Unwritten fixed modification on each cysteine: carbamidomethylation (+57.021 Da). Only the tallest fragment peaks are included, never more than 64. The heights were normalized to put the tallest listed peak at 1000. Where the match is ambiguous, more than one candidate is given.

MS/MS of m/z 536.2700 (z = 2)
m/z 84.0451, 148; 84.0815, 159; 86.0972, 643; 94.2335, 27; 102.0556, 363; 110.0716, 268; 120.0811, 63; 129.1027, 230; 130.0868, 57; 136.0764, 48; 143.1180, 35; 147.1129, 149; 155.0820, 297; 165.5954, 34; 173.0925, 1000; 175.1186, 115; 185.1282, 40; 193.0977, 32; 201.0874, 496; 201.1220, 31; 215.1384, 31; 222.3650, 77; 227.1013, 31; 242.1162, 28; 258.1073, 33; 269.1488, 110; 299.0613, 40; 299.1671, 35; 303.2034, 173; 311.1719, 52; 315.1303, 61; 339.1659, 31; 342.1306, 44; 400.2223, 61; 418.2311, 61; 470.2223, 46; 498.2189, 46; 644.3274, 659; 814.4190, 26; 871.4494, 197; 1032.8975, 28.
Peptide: AEGGLPEDGVK (0.99)
From protein: Threonine synthase (SMACR_08873, A0A8S8ZFR0)
Observed mass: 1070.525 Da
Residues whose order the peaks leave open: A1-E2, P6-E7, G9-V10
Annotated peaks: 173.0925 -> a2, 644.3274 -> y6, 86.0972 -> L/I immonium, 201.0874 -> b2, 102.0556 -> E immonium, 129.1027 -> y1-H2O, 871.4494 -> y9, 303.2034 -> y3, 84.0815 -> K-NH3 immonium, 147.1129 -> y1, 84.0451 -> E-H2O immonium, 418.2311 -> y4, 315.1303 -> b4, 400.2223 -> y4-H2O, 130.0868 -> y1-NH3, 498.2189 -> internal-PEDGV, 342.1306 -> internal-PED, 258.1073 -> b3, 227.1013 -> internal-PE, 814.4190 -> y8

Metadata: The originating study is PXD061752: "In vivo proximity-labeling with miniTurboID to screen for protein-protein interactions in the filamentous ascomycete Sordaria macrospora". The sample comes from Sordaria macrospora. Recorded for this sample: material: mycelium, biotin affinity-enriched proteins; medium: Biomalt maize medium. Proteins were proteolysed with trypsin. Instrument = Q Exactive HF. Multiply charged fragments may be listed at their singly charged m/z, since the data were charge-deconvoluted.